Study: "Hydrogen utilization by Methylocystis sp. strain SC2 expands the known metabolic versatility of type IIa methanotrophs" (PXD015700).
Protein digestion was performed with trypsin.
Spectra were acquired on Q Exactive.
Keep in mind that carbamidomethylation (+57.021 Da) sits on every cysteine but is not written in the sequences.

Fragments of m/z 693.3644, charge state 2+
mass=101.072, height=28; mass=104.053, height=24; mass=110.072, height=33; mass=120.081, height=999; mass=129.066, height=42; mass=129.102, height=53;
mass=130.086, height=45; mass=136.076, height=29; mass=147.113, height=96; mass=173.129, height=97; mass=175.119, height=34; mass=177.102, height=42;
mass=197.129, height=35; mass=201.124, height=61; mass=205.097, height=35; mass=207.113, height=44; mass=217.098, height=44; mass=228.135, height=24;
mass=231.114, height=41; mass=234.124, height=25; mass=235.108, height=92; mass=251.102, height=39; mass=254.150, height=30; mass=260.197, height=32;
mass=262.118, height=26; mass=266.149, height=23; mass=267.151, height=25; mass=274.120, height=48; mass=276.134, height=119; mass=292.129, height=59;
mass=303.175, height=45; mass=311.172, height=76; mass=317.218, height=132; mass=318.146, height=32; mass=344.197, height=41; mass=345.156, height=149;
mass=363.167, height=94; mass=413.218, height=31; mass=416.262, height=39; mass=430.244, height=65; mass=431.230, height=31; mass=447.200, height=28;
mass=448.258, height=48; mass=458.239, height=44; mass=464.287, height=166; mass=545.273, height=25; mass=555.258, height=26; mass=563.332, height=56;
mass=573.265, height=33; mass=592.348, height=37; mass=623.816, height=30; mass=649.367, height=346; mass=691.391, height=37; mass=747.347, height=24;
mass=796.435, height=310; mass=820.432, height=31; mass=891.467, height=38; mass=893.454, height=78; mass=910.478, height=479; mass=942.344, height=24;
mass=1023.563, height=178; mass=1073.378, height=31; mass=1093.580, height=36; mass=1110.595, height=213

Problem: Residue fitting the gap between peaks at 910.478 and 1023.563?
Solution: Observed 113.085, residue mass 113.084, matched to leucine or isoleucine (L/I).

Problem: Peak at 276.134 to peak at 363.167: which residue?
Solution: Gap of 87.033 observed, consistent with residue mass 87.032 for serine (S).

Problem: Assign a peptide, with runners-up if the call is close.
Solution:
* AGFSLNFGQFGLK (0.99)

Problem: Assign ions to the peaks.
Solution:
immonium F 120.081
y8 910.478
y6 649.367
y7 796.435
y10 1110.595
y9 1023.563
y4 464.287
b4-H2O 345.156
y3 317.218
b3 276.134
internal-SL-CO 173.129
y1 147.113
b4 363.167
internal-FS 235.108
y8-NH3 893.454
internal-SL 201.124
internal-GFS 292.129
y1-H2O 129.102
internal-GFS-H2O 274.120
y1-NH3 130.086
internal-FS-H2O 217.098
internal-FS-CO 207.113
b5-H2O 458.239
internal-GF-CO 177.102
b2 129.066
y5 592.348
internal-GF 205.097
b6-NH3 573.265
y2 260.197
a2 101.072
internal-NFGQ 447.200
internal-NF 262.118
internal-NF-CO 234.124
internal-LN 228.135

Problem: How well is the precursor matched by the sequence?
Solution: Compared with the calculated m/z (693.3642), the error amounts to +0.2 ppm.